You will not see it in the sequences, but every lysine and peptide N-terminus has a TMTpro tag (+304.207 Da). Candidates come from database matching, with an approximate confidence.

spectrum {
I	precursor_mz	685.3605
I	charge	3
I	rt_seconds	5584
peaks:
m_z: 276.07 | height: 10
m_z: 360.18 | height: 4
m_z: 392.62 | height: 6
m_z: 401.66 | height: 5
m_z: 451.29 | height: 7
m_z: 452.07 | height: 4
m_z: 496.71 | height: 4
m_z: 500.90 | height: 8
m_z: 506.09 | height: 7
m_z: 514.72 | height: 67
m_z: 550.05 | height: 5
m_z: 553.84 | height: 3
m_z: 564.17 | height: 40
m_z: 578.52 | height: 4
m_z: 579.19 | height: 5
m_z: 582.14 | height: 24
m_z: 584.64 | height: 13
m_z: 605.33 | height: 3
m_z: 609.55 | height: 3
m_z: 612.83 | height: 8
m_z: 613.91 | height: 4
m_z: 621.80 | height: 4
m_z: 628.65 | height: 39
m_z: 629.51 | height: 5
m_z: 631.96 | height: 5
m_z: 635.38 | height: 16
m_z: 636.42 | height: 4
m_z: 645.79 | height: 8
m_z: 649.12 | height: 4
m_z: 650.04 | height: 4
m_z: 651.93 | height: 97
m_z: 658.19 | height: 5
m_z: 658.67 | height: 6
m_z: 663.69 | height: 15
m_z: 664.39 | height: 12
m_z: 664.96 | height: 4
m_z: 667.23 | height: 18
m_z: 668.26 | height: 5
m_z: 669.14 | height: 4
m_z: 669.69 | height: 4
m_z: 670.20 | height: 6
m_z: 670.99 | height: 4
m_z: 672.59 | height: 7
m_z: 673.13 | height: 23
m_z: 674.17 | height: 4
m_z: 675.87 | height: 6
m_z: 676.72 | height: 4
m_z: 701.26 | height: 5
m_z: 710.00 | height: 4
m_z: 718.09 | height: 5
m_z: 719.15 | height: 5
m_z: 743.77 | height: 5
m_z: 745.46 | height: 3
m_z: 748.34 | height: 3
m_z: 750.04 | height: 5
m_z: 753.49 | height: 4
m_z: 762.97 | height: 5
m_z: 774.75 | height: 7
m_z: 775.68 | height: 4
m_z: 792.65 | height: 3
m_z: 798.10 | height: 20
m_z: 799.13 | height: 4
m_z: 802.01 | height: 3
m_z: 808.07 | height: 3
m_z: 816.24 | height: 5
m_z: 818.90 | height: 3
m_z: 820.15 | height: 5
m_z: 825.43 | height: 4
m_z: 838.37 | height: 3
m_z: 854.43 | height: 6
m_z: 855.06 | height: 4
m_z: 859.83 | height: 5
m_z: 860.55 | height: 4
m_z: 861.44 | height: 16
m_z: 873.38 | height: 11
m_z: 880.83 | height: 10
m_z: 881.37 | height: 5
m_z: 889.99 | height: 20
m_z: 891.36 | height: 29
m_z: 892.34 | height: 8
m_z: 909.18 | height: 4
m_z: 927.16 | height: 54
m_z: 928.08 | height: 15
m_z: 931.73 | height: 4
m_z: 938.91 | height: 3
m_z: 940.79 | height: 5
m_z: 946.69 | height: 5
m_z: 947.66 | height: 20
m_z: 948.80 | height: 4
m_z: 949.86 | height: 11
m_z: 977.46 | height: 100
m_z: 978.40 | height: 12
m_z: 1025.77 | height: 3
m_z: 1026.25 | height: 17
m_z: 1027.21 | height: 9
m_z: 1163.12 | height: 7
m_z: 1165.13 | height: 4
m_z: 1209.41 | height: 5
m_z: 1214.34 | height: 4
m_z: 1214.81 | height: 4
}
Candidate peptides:
#1 ITISTAHVEYETETR (very strong)
PTMs: only the fixed ones
Molecular formula: C83[13C]7H145N21[15N]2O31
Theoretical neutral mass: 2053.0652 Da
Mass error: -2.7 ppm
Backbone bonds with an ion: 6 of 14
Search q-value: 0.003
Observed mass: 2053.060 Da
Specificity: one end was not made by the enzyme
Assigned peaks: 276.07 = y2; 506.09 = y4; 514.72 = b7^2; 564.17 = b8^2; 582.14 = y9^2; 628.65 = b9^2; 798.10 = y6; 799.13 = y6 iso1; 873.38 = b6-18; 880.83 = b13-18^2; 889.99 = b13^2; 891.36 = b6; 892.34 = b6 iso1; 927.16 = y7; 928.08 = y7 iso1; 1026.25 = y8; 1027.21 = y8 iso1

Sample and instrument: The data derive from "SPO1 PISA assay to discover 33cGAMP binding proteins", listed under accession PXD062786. The specimen is from Bacillus phage SPO1. Sample details: material: phage-infected cell lysate; extract: soluble protein after heat treatment (PISA); multiplexed conditions: buffer control, 3′3′-cGAMP 200 µM, 3′3′-cGG 200 µM; heat gradient 48–58 °C. Digest: trypsin. Instrument: Orbitrap Eclipse, CID. Fragment tolerance: 0.5 m/z.